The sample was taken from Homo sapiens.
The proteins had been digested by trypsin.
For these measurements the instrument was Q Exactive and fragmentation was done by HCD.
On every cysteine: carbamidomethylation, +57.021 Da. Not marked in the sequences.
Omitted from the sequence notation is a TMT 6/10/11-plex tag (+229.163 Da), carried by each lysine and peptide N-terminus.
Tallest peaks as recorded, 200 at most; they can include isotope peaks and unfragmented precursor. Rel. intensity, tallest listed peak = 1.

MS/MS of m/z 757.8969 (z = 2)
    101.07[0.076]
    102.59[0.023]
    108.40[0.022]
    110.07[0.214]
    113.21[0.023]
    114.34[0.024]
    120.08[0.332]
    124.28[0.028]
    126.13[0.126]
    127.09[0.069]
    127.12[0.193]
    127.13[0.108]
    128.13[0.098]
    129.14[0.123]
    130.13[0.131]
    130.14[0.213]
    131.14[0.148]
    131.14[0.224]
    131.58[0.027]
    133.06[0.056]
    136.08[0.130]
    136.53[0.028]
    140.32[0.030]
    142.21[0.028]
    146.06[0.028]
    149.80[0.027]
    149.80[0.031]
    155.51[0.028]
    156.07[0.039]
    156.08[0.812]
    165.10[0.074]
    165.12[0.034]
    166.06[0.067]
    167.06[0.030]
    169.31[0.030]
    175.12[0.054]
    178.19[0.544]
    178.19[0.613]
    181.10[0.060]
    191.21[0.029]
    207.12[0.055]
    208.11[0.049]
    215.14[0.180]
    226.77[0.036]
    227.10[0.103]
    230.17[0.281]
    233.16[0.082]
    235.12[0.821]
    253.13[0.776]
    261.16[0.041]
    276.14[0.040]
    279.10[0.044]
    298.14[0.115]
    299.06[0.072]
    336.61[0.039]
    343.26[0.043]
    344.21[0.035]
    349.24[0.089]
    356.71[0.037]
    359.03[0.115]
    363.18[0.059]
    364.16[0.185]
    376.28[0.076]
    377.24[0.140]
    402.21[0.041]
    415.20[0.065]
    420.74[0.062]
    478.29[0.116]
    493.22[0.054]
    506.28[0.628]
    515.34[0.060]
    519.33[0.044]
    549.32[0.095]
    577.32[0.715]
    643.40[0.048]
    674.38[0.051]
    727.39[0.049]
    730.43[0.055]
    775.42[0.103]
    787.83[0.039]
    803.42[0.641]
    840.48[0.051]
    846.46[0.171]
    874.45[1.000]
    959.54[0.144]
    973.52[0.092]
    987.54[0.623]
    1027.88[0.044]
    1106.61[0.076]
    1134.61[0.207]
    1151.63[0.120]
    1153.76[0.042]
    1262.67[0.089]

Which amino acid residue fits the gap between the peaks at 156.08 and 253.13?
A residue mass of 97.05, that of proline (P), matches the observed gap of 97.05.

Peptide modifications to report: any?
Modifications to report: none.

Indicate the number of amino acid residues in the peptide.
The peptide is 11 residues long.

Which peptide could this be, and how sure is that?
1. FEAPEALFQPH: 99%

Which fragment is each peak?
156.08 → y1
253.13 → y2
377.24 → b1
506.28 → b2
577.32 → b3
674.38 → b4
803.42 → b5
874.45 → b6
987.54 → b7
1134.61 → b8
1262.67 → b9
235.12 → y2-H2O
363.18 → y3-H2O
364.16 → y3-NH3
349.24 → a1
478.29 → a2
549.32 → a3
775.42 → a5
846.46 → a6
959.54 → a7
1106.61 → a8
227.10 → internal PE
233.16 → internal LF-CO
261.16 → internal LF
276.14 → internal FQ
298.14 → internal EAP
101.07 → immonium Q
110.07 → immonium H
120.08 → immonium F
230.17 → whole tag
126.13 → reporter ion
127.12 → reporter ion
127.13 → reporter ion
128.13 → reporter ion
129.14 → reporter ion
130.13 → reporter ion
130.14 → reporter ion
131.14 → reporter ion
131.14 → reporter ion